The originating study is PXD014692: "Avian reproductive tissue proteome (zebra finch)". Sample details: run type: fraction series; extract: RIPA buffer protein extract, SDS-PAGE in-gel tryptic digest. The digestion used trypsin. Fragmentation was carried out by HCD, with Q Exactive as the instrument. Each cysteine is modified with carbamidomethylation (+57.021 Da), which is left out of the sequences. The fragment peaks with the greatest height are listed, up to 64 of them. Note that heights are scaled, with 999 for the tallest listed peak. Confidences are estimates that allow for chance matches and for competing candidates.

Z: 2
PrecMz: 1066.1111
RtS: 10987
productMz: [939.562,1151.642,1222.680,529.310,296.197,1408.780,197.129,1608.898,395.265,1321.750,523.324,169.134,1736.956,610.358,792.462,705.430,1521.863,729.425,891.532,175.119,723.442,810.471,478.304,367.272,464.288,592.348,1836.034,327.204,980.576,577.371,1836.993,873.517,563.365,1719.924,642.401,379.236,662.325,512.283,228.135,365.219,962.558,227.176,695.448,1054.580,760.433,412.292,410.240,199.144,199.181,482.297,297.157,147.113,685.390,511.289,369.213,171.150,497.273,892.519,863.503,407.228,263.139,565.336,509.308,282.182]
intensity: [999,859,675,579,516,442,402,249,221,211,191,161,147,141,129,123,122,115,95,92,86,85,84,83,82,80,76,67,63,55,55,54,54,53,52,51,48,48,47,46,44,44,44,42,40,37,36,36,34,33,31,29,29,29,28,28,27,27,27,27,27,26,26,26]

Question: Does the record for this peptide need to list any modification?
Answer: Modifications to report: none.

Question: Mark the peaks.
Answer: y1 +R (175.119); y5 (529.310); y7 +SI (729.425); y9 +PI (939.562); y11 +PD (1151.642); y12 +A (1222.680); y13 +V (1321.750); y14 +S (1408.780); y15 +L (1521.863); y16 +S (1608.898); y17 +Q (1736.956); y18 +V (1836.034); b2 +PV (197.129); b3 +V (296.197); b4 +V (395.265); b5 +Q (523.324); b6 +S (610.358); b7 +L (723.442); b8 +S (810.471); b10 +VA (980.576); y5-NH3 (512.283); y17-NH3 (1719.924); b6-H2O (592.348); b7-H2O (705.430); b8-H2O (792.462); b9-H2O (891.532); b9-NH3 (892.519); a2 (169.134); a4 (367.272); a7 (695.448); internal VV-CO (171.150); internal VV (199.144); internal VQ (228.135); internal VVQ (327.204); internal PISIPG (565.336)

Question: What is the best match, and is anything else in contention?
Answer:
* PVVVQSLSVAPDPISIPGSLR (0.99)

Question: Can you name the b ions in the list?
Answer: b2, b3, b4, b5, b6, b7, b8 and b10.